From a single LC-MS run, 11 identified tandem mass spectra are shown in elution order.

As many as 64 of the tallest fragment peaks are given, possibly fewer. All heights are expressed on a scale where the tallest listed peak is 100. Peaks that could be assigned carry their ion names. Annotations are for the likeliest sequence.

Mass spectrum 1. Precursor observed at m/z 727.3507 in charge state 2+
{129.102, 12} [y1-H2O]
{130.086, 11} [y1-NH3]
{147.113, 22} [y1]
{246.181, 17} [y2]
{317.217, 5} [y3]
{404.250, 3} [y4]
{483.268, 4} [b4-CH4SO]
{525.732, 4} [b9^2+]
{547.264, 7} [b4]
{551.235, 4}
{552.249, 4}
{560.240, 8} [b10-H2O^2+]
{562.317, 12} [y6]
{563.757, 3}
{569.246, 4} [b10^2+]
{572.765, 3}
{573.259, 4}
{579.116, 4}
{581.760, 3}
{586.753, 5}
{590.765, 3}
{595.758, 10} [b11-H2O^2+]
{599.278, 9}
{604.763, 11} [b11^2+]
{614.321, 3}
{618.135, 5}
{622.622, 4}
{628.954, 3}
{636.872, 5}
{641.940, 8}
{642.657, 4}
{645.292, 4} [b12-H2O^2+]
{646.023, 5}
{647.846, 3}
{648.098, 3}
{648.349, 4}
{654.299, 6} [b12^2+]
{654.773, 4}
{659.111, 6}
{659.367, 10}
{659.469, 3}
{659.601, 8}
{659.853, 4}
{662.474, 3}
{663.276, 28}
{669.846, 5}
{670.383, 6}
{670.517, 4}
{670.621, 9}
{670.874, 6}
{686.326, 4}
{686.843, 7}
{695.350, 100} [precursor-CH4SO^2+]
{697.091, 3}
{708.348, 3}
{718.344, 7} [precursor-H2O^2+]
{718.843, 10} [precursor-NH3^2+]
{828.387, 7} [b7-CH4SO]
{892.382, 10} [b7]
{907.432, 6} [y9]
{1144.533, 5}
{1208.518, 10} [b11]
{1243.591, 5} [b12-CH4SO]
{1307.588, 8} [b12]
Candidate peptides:
- RKM[Oxidation]DETDASSAVK (prob. 99%)
Calculated mass: 1452.6879 Da
Bond coverage: 6 of 12
Protein: TAR DNA-binding protein 43 (Tardbp, Q921F2)
Location: 83-95

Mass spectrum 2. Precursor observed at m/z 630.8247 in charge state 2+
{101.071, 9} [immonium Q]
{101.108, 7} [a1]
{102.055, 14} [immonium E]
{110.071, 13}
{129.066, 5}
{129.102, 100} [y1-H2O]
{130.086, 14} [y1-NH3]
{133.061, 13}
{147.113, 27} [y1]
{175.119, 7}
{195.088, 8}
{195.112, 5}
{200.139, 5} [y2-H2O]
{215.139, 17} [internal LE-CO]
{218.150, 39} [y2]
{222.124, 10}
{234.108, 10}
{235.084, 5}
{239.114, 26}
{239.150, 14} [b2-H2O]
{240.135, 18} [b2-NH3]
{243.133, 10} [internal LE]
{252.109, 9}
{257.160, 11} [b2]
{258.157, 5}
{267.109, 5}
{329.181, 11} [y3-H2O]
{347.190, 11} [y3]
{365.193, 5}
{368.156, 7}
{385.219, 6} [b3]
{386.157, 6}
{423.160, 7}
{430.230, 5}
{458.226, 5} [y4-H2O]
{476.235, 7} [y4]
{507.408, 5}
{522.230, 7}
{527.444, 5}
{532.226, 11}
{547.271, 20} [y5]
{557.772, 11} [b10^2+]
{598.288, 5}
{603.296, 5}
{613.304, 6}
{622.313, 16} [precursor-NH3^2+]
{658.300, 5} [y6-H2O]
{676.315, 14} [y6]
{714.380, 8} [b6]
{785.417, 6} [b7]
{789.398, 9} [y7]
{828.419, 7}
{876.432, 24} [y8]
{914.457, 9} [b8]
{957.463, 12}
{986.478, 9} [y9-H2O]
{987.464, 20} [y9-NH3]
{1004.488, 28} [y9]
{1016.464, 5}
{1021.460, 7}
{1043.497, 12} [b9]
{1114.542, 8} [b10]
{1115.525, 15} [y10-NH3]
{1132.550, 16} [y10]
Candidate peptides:
- KQQSLEAEEAK (prob. 99%)
Calculated mass: 1259.6357 Da
Bond coverage: 10 of 10
Protein: Drebrin (Dbn1, Q9QXS6)
Location: 238-248

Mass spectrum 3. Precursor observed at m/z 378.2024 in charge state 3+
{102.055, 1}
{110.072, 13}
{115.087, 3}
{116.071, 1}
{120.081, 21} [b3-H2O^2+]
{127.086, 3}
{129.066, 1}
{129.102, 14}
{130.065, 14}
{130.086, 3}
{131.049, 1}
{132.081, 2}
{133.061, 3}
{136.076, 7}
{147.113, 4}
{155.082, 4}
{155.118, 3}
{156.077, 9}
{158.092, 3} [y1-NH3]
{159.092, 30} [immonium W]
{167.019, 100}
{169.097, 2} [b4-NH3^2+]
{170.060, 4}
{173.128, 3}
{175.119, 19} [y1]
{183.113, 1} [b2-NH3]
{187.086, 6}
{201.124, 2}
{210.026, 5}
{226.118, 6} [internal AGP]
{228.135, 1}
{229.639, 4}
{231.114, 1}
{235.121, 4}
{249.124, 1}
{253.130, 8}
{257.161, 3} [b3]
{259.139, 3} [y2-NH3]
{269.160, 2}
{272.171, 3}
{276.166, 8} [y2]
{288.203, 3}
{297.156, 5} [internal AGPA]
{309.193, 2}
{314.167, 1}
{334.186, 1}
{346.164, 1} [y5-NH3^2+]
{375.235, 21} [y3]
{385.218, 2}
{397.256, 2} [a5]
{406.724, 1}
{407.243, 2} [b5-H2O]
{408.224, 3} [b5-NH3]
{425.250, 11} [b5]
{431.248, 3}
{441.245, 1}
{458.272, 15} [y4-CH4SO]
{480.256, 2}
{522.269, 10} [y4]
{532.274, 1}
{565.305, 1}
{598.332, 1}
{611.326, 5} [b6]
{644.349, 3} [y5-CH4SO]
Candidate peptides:
- KAGPAWM[Oxidation]VTR (prob. 99%)
Calculated mass: 1131.5859 Da
Bond coverage: 6 of 9
Protein: Microtubule-associated protein 6 (Map6, Q7TSJ2)

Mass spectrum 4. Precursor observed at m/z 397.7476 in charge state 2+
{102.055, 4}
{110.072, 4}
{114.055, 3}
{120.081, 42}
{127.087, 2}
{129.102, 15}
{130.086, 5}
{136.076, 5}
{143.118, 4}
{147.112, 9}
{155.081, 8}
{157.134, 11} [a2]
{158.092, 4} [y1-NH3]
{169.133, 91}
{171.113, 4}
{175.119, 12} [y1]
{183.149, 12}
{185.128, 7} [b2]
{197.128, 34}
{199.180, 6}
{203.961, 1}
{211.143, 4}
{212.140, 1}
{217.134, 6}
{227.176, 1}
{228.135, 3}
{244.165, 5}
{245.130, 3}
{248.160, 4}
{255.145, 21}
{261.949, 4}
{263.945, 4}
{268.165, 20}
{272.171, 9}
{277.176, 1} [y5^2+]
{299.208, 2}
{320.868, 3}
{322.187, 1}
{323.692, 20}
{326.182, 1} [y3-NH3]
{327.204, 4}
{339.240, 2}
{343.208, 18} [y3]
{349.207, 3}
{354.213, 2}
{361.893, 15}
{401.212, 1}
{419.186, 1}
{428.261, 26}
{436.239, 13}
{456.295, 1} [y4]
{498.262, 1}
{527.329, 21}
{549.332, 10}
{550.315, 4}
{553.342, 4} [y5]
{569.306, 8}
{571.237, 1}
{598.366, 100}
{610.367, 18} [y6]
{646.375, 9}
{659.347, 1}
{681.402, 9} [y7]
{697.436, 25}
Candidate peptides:
- LAGPIPAR (prob. 90%)
Calculated mass: 793.4810 Da
Bond coverage: 6 of 7
Looks chimeric with: PVAVGVPR, charge 2, m/z 397.75; its peaks: 197.13 is b2 | 268.17 is b3 | 272.17 is y2 | 428.26 is y4 | 527.33 is y5 | 598.37 is y6 | 697.44 is y7

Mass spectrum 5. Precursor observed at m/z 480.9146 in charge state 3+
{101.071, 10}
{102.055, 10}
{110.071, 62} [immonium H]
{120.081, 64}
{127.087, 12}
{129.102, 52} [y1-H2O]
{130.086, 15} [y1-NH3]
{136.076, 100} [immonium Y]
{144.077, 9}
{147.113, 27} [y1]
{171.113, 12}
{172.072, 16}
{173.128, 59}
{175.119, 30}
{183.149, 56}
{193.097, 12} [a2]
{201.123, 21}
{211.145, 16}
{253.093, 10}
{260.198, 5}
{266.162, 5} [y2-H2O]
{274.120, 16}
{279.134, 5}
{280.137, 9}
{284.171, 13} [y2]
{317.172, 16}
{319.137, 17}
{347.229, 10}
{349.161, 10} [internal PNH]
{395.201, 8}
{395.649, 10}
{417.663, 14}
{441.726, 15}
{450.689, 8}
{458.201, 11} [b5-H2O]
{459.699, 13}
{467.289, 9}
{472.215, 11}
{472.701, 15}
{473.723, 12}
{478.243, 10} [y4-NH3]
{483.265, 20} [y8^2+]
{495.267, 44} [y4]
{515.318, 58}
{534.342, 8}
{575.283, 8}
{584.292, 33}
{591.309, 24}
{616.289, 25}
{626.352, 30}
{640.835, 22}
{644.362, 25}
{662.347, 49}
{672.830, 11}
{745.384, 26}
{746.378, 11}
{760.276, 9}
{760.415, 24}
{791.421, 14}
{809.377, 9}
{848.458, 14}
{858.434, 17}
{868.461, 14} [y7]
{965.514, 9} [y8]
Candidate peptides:
- YGGPTPPYIPNHK (prob. 90%)
Calculated mass: 1439.7197 Da
Bond coverage: 5 of 12
Protein: N-terminal EF-hand calcium-binding protein 2 (Necab2, Q91ZP9)
Location: 217-229

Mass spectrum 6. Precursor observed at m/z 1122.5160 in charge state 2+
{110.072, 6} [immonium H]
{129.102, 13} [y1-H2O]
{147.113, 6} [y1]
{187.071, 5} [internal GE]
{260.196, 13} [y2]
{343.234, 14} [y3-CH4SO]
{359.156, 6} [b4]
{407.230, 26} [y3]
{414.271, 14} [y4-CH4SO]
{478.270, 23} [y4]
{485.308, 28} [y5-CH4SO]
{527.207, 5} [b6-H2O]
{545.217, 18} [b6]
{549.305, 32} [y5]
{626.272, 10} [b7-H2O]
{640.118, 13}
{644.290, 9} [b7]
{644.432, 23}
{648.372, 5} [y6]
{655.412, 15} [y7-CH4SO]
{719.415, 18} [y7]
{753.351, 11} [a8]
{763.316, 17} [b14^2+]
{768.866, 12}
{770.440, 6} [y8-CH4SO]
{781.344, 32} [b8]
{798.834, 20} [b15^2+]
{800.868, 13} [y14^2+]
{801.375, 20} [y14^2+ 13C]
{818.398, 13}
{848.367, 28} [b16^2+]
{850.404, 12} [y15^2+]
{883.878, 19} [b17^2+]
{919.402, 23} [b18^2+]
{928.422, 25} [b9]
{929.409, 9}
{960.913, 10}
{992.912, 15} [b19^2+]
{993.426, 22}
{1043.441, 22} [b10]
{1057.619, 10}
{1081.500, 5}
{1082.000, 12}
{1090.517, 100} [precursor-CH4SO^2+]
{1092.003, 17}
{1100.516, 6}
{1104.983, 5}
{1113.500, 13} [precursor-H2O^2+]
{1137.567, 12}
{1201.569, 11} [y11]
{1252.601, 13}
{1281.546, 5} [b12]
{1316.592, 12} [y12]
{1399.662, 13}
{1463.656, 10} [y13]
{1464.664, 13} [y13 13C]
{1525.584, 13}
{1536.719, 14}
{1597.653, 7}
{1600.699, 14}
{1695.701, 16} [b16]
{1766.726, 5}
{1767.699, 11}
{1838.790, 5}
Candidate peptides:
- ATGEADVHFDTHEDAVAAM[Oxidation]LK (prob. 99%)
Calculated mass: 2243.0165 Da
Bond coverage: 14 of 20
Protein: G-rich sequence factor 1 (Grsf1, Q8C5Q4)
Location: 438-458

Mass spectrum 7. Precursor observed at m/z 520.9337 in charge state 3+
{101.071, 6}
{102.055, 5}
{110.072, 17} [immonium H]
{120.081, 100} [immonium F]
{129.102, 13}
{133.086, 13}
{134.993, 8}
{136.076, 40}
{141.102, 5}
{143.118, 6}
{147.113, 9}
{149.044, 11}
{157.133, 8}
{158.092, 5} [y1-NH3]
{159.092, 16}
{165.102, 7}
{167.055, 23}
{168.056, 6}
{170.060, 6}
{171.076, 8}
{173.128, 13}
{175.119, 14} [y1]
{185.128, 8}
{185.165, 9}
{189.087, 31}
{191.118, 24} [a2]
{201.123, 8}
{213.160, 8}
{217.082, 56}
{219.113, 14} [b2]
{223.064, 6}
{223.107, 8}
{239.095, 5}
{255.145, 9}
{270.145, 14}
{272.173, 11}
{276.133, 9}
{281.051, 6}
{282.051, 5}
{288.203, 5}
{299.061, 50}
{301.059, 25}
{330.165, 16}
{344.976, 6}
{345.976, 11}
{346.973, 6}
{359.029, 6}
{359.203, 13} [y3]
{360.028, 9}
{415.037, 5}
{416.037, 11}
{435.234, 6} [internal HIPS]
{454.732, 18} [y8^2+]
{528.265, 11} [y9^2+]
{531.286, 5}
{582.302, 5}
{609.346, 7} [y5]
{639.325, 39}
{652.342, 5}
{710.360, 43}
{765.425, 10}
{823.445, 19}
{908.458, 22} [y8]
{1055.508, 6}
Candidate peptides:
- FASTVFPSDHIPSR (prob. 90%)
Calculated mass: 1559.7732 Da
Bond coverage: 6 of 13
Protein: Proteasome adapter and scaffold protein ECM29 (Ecpas, Q6PDI5)
Location: 498-511

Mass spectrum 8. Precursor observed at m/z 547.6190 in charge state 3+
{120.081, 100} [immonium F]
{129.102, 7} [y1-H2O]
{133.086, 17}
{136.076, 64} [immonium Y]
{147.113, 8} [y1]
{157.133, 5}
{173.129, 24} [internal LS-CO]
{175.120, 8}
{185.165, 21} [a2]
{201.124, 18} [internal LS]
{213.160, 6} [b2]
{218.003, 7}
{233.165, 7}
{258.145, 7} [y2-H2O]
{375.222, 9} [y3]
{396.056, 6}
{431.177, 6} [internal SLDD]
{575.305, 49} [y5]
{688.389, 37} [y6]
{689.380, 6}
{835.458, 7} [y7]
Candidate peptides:
- VLSLDDYFIAEVEK (prob. 90%)
Calculated mass: 1639.8345 Da
Bond coverage: 6 of 13
Protein: YLP motif-containing protein 1 (Ylpm1, Q9R0I7)
Location: 1108-1121

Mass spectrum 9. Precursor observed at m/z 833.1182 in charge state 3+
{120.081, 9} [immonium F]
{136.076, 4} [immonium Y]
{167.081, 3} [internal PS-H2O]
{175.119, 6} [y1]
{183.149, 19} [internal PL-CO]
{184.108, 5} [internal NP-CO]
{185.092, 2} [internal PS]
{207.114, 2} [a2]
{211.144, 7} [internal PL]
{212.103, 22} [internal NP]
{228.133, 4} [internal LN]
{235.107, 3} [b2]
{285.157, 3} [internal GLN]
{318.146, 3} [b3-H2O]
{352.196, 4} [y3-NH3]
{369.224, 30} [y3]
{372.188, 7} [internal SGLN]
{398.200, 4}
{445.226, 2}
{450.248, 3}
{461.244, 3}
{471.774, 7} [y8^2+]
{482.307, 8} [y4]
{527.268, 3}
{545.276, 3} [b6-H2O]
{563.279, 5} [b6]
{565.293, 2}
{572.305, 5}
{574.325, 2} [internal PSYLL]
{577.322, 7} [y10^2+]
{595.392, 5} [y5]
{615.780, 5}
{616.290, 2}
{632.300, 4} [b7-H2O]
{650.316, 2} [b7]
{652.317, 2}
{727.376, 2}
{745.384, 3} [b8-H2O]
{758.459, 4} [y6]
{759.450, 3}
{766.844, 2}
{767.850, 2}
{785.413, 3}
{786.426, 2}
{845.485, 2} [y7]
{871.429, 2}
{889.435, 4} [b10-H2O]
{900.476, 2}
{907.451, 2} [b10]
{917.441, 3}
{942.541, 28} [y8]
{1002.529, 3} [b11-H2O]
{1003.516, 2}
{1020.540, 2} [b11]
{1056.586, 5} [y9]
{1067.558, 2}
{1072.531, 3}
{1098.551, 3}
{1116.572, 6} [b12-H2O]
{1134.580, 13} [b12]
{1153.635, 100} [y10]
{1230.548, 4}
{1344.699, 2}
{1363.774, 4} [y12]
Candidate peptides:
- FSTGGLSISGLNPLPNPSYLLPPR (prob. 99%)
Calculated mass: 2496.3377 Da
Bond coverage: 15 of 23
Protein: Alpha-internexin (Ina, P46660)
Location: 407-430

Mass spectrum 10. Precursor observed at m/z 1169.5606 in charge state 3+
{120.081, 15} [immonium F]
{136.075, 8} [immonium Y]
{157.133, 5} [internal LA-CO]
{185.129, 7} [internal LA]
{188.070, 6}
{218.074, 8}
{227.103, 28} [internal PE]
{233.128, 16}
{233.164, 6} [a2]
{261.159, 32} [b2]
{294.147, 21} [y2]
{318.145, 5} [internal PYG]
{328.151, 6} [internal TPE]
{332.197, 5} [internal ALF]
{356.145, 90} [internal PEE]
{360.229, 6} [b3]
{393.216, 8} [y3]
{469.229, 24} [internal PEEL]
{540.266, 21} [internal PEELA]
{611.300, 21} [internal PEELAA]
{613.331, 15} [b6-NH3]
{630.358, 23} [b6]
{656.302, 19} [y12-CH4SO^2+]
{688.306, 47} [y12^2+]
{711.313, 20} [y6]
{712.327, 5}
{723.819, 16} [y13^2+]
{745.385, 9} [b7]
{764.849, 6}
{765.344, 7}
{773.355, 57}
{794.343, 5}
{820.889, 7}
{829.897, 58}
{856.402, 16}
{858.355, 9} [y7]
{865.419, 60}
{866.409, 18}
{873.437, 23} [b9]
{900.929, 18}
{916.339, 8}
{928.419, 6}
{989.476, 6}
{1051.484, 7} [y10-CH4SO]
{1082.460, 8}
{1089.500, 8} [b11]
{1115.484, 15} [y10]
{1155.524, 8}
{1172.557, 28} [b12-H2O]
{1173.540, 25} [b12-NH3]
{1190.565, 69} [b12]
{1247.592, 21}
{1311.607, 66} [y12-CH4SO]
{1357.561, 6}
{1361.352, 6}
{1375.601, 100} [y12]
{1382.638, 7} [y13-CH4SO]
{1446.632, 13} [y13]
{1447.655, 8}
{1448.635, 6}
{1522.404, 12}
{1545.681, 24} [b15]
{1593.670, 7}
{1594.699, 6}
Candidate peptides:
- IFVGNVDGADTTPEELAALFAPYGTVM[Oxidation]SC[Carbamidomethyl]AVM[Oxidation]K (prob. 90%)
Calculated mass: 3505.6455 Da
Bond coverage: 15 of 32

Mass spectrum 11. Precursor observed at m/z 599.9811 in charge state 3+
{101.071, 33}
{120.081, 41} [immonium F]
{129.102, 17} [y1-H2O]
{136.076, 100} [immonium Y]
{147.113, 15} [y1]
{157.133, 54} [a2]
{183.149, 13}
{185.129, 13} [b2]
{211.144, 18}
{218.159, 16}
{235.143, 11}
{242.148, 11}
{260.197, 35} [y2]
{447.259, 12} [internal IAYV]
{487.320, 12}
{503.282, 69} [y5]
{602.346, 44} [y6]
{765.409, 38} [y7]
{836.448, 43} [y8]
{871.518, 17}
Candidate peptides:
- ALSDIDSFIAYVGADLK (prob. 90%)
Calculated mass: 1796.9196 Da
Bond coverage: 7 of 16
Protein: Exportin-5 (Xpo5, Q924C1)
Location: 688-704

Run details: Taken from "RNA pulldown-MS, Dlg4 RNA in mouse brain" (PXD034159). This one is from Mus musculus. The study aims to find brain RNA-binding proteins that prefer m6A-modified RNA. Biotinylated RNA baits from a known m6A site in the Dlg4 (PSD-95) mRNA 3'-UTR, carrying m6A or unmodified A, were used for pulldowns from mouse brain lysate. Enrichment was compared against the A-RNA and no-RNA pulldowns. Cleavage enzyme: trypsin. MS used: Q Exactive HF.